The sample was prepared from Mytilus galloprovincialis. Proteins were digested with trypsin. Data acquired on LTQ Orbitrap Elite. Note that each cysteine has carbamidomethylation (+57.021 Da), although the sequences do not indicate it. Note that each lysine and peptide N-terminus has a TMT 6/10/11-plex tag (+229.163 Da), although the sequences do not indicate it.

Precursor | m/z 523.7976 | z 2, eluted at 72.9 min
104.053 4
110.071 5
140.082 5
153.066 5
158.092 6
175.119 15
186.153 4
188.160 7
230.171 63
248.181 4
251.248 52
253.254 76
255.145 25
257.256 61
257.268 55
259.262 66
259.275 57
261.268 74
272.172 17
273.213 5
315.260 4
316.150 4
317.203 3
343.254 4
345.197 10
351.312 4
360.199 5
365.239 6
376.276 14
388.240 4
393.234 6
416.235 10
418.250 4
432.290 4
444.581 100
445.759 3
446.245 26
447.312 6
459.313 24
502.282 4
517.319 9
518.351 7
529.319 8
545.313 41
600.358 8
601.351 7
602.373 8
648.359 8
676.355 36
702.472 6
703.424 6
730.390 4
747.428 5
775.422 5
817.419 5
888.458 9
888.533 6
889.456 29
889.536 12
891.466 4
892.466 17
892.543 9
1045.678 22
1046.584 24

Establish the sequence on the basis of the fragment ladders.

In neutral form, the 2+ precursor at m/z 523.7976 has a mass of 1045.581 Da.

Series: y; read from: C-terminus; start: water plus a proton (19.018):
y1 175.119: +156.101 = R
y2 272.172: +97.053 = P
y4 502.282: +230.110 = a gap that could be E + T, or M + V
y5 601.351: +99.069 = V
y6 730.390: +129.039 = E
Gap between the last y ion and the whole peptide (MH+): 316.20 = S with the terminal +229.16

Here is the b series, read from the N-terminus and starting from a proton (1.007):
b1 317.203: +316.196 = S with the terminal +229.16
b2 446.245: +129.042 = E
b3 545.313: +99.068 = V
b4 676.355: +131.042 = M
b5 775.422: +99.067 = V
From the last b ion to the whole peptide (MH+, less water): 253.16 = a gap that could be P + R

The matching peptide is SEVMVPR; 1045.579 Da is its calculated mass.

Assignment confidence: very high, 99%
Labelled peaks: M immonium 104.05, y1-NH3+ 158.09, y1+ 175.12, intact tag 230.17, y2-NH3+ 255.15, y2+ 272.17, b1+ 317.20, a2+ 418.25, b2+ 446.25, y4+ 502.28, a3+ 517.32, b3+ 545.31, y5+ 601.35, a4+ 648.36, b4+ 676.36, y6+ 730.39, a5+ 747.43, b5+ 775.42, prec+ 1046.58